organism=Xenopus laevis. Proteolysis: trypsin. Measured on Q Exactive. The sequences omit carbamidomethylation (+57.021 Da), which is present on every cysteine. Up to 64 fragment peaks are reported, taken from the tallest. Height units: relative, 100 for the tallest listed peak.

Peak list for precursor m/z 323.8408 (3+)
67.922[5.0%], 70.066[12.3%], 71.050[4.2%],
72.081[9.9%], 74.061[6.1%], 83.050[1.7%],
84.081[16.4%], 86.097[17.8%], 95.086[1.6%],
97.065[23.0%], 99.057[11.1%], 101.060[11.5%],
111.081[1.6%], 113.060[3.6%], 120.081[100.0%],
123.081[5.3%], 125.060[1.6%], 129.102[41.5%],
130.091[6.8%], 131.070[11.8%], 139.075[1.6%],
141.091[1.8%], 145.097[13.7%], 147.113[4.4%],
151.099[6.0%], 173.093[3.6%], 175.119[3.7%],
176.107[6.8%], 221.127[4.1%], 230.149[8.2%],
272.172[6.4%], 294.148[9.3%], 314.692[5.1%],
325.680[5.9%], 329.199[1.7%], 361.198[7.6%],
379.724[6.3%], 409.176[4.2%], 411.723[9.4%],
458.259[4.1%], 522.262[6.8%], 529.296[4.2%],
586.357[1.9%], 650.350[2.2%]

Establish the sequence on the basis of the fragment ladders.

Given a precursor m/z of 323.8408 and a charge of 3+, the neutral mass equals 968.501 Da.

The y ions, taken from the C-terminus, build up from water plus a proton (19.018):
y1 147.113: +128.095 = K
y2 294.148: +147.035 = M(+15.99)
y3 409.176: +115.028 = D
y4 522.262: +113.086 = L/I
y5 650.350: +128.088 = K
Step from the last y ion to MH+: 319.16 = a gap that fits R + Y (order open)

Combined: [319.16 Da]KLDM(+15.99)K. These steps give only the mass of each gap. L stands for leucine or isoleucine, which have the same mass.

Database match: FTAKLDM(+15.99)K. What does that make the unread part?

- FTA: calculated 319.153, observed 319.16
Calculated mass 968.500 Da; observed 968.501 Da.

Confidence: 99%
Matched peaks: 74.06 y1²⁺ | 84.08 K-NH3 immonium | 86.10 L/I immonium | 120.08 F immonium | 129.10 y1-H2O | 145.10 internal TA-CO | 147.11 y1 | 173.09 internal TA | 221.13 a2 | 230.15 y2-CH4SO | 272.17 b5-H2O²⁺ | 294.15 y2 | 325.68 y5²⁺ | 329.20 y6-CH4SO²⁺ | 361.20 y6²⁺ | 379.72 y7-CH4SO²⁺ | 409.18 y3 | 411.72 y7²⁺ | 458.26 y4-CH4SO | 522.26 y4 | 586.36 y5-CH4SO | 650.35 y5